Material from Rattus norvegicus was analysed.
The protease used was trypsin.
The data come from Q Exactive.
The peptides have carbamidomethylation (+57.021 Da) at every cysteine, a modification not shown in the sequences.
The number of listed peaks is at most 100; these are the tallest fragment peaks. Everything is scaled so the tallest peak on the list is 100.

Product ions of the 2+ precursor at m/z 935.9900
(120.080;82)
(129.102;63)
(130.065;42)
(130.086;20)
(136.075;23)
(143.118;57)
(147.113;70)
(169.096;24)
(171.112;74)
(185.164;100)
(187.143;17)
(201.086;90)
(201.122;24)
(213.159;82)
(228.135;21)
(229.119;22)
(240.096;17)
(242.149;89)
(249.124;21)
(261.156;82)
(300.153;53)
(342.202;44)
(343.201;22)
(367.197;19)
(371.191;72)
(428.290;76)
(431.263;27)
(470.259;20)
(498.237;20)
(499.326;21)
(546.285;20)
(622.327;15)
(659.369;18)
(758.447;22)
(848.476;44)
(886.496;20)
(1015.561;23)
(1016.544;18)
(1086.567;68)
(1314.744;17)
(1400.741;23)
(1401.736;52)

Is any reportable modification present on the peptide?
Yes. On the peptide: deamidation on N14.

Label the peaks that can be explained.
m/z 147.113: y1
m/z 261.156: y2
m/z 431.263: y4
m/z 546.285: y5
m/z 659.369: y6
m/z 758.447: y7
m/z 886.496: y8
m/z 1086.567: y10
m/z 1401.736: y13
m/z 171.112: b2
m/z 242.149: b3
m/z 371.191: b4
m/z 470.259: b5
m/z 129.102: y1-H2O
m/z 130.086: y1-NH3
m/z 343.201: y3-NH3
m/z 143.118: a2
m/z 185.164: internal VL-CO
m/z 201.086: internal AE
m/z 201.122: internal EV-CO
m/z 213.159: internal VL
m/z 228.135: internal QV
m/z 229.119: internal EV
m/z 300.153: internal AEV

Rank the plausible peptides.
GLAEVSDIAEQVLN(+0.98)AVNK
Assignment confidence: 98%

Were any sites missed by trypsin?
Count: 0.

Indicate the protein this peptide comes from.
Retinoid-inducible serine carboxypeptidase (Scpep1, Q920A6), residues 226 to 243.

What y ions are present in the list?
y1, y2, y4, y5, y6, y7, y8, y10 and y13.